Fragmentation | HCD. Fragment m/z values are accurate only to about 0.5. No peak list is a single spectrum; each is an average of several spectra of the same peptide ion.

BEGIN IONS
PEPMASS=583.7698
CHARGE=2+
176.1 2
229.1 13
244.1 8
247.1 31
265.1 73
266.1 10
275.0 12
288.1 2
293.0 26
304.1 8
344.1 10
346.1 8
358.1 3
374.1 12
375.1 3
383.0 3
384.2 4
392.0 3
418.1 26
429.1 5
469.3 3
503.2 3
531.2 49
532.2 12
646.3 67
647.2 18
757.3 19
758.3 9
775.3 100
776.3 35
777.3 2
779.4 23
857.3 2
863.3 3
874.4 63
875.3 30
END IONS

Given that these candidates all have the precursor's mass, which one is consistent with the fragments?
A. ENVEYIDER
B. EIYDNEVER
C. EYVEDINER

EYVEDINER, choice C.

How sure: 0.99
Peak annotations:
304.1,y2+
418.1,y3+
531.2,y4+
646.3,y5+
775.3,y6+
874.4,y7+
293.0,b2+
392.0,b3+
863.3,b7+
757.3,y6-H2O+
857.3,y7-NH3+
275.0,b2-H2O+
374.1,b3-H2O+
503.2,b4-H2O+
265.1,a2+
532.2,y4+ 13C
647.2,y5+ 13C
776.3,y6+ 13C
875.3,y7+ 13C